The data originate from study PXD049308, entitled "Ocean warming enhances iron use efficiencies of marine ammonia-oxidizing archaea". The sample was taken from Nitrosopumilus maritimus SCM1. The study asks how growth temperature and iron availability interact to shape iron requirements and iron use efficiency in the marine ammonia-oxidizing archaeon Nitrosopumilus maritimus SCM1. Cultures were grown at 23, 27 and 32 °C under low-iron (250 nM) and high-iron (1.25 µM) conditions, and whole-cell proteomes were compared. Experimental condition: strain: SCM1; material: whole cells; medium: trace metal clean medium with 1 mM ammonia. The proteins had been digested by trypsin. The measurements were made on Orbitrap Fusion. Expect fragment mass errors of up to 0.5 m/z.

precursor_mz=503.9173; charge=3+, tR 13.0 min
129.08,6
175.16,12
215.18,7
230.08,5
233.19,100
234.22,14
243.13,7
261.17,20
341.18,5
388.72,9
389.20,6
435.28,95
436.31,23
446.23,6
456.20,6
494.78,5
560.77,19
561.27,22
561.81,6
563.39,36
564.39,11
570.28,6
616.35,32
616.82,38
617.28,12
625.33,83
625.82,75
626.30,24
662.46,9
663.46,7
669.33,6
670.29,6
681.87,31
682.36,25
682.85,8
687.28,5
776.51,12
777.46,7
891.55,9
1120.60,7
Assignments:
233.19: a2
435.28: y3
625.33: y10^2
563.39: y4
616.35: y10-H2O^2
681.87: y11^2
436.31: y3+i
561.27: y9^2
261.17: b2
776.51: y6
175.16: y1
564.39: y4+i
891.55: y7
662.46: y5
388.72: y6^2
1120.60: y9
777.46: y6+i
243.13: b2-H2O
446.23: y7^2
Top candidate: FLEDNDNVKPYR, 90%; IM[+15.9949]IMGNTDDDKLK, 5%
Modifications: none
Molecular formula: C67H100N18O22
Cleavages seen: 9 of 11